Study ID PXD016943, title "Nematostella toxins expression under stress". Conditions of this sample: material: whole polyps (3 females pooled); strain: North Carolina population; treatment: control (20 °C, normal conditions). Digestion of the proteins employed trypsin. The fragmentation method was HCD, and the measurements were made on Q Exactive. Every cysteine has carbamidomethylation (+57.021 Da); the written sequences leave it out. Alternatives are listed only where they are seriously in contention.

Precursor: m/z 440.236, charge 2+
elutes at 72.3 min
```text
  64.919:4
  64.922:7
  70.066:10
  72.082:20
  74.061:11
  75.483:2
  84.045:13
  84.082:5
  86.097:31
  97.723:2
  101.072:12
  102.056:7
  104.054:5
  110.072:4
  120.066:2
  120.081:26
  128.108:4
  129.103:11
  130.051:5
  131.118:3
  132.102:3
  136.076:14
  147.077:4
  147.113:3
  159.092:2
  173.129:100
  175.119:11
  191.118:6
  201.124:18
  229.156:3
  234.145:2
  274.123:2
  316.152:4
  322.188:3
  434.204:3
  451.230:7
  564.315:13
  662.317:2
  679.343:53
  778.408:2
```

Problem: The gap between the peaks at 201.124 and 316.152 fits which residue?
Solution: The gap is 115.028, which matches aspartate (D), residue mass 115.027.

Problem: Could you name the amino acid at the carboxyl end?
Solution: Arginine, R.

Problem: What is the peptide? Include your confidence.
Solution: TVDLFER
Estimated probability: 0.98

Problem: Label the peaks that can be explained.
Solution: 72.082 immonium V, 74.061 a1, 84.045 immonium E-H2O, 86.097 immonium L/I, 102.056 immonium E, 120.081 immonium F, 173.129 a2, 175.119 y1, 201.124 b2, 316.152 b3, 434.204 y3-NH3, 451.230 y3, 564.315 y4, 662.317 y5-NH3, 679.343 y5, 778.408 y6

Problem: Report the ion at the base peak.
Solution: m/z: 173.129 | Ion: a2 | Description: the first 2 residues (TV), charge 1+, minus CO

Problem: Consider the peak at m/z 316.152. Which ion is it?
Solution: mz=316.152; ion=b3; description=the first 3 residues (TVD), charge 1+